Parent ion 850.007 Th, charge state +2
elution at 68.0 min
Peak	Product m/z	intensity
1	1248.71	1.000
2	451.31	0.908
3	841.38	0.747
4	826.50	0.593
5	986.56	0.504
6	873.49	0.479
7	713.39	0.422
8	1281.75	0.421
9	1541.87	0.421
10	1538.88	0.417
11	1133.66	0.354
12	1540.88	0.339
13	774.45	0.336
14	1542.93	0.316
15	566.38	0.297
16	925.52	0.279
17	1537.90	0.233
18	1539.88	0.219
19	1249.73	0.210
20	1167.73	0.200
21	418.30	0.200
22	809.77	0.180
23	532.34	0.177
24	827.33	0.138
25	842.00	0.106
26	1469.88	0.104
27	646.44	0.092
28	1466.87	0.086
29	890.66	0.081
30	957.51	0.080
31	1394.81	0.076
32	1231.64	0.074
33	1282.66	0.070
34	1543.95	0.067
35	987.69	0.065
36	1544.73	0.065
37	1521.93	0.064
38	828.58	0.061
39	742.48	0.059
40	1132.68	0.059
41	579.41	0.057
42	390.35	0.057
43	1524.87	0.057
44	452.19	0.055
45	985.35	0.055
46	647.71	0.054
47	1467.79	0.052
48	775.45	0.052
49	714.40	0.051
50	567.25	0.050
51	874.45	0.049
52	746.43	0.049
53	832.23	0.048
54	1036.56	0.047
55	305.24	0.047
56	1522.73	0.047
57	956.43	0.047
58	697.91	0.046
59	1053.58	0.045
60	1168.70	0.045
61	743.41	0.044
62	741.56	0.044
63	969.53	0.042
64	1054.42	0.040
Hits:
- (tmtpro)-LNNQVLFDK(tmtpro) | 99%
Mods: a TMTpro tag on the N-terminus and a TMTpro tag on K9; Chemical formula: C65[13C]14H129N15[15N]4O21; Theoretical neutral mass: 1697.9962 Da; Matched intensity: 69%; Cleavages seen: 8 of 8; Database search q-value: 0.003; Protein: Small ribosomal subunit protein eS25 (RpS25, P48588); Residues: 43-51; Observed mass: 1697.999 Da; Residues whose order the peaks leave open: none
Labelled peaks: b8 = 1248.71, y1 = 451.31, p-18^2+ = 841.38, y4 = 826.50, b6 = 986.56, b5 = 873.49, y3 = 713.39, y8 = 1281.75, b7 = 1133.66, b4 = 774.45, y2 = 566.38, y5 = 925.52, b8 isotope = 1249.73, y7 = 1167.73, b1 = 418.30, b2 = 532.34, y4 isotope = 827.33, b3 = 646.44, b8-17 = 1231.64, y8 isotope = 1282.66, b6 isotope = 987.69, a1 = 390.35, y1 isotope = 452.19, b4 isotope = 775.45, y3 isotope = 714.40, y2 isotope = 567.25, b5 isotope = 874.45, a4 = 746.43, y6-17 = 1036.56, y6 = 1053.58, y7 isotope = 1168.70, b6-17 = 969.53

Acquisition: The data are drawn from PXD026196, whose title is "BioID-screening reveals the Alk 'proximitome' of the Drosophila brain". organism=Drosophila melanogaster. Cleaved with trypsin. The mass spectrometer used was Orbitrap Fusion Lumos, with CID as the fragmentation method. Fragments were measured at unit resolution, so match them within 0.5 m/z.